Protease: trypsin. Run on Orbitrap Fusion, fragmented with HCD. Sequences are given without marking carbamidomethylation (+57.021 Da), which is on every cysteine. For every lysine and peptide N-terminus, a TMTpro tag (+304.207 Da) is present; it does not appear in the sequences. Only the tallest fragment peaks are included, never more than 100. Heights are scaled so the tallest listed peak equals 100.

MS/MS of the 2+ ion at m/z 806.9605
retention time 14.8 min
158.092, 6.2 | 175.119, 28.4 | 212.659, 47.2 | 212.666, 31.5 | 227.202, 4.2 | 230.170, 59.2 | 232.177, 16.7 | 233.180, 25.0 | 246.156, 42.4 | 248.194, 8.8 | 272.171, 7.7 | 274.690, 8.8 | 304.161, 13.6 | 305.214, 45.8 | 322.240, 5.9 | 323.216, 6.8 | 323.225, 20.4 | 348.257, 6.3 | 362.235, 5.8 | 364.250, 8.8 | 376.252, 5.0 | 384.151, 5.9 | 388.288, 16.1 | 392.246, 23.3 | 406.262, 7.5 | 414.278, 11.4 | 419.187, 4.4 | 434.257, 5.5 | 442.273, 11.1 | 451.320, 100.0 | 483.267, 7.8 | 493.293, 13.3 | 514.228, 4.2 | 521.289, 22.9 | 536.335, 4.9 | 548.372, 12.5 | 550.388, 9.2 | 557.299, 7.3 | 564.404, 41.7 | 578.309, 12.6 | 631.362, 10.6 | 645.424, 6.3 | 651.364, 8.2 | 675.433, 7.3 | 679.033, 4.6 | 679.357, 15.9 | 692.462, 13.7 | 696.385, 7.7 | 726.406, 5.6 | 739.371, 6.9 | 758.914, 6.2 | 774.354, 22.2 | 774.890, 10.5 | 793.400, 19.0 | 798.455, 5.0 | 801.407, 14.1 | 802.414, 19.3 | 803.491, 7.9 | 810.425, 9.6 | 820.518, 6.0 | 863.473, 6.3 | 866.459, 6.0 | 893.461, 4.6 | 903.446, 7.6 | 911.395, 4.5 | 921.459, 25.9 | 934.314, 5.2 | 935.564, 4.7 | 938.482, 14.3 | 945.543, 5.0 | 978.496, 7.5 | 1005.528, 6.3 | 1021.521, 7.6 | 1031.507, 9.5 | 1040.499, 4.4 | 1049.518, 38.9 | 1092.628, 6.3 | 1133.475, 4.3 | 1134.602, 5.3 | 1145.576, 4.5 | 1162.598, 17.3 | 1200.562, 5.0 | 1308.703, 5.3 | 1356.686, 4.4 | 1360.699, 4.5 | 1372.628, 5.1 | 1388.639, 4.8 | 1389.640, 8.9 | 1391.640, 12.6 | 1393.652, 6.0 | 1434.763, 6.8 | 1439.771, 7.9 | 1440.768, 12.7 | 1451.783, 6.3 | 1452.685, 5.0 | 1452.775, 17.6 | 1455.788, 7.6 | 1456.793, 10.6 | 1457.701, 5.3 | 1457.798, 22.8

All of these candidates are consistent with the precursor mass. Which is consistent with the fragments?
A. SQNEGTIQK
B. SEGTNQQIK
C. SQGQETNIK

Answer B: SEGTNQQIK. b and y ions matched in the spectrum: 5 for A, 13 for B and 5 for C.

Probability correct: 0.99
Matched peaks: 305.214 intact tag; 364.250 a1; 392.246 b1; 451.320 y1; 493.293 a2; 521.289 b2; 564.404 y2; 578.309 b3; 651.364 a4; 675.433 y3-17; 679.357 b4; 692.462 y3; 793.400 b5; 798.455 precursor-17(2+); 803.491 y4-17; 820.518 y4; 893.461 a6; 903.446 b6-18; 921.459 b6; 1021.521 a7; 1031.507 b7-18; 1049.518 b7; 1092.628 y7; 1134.602 a8; 1145.576 b8-17; 1162.598 b8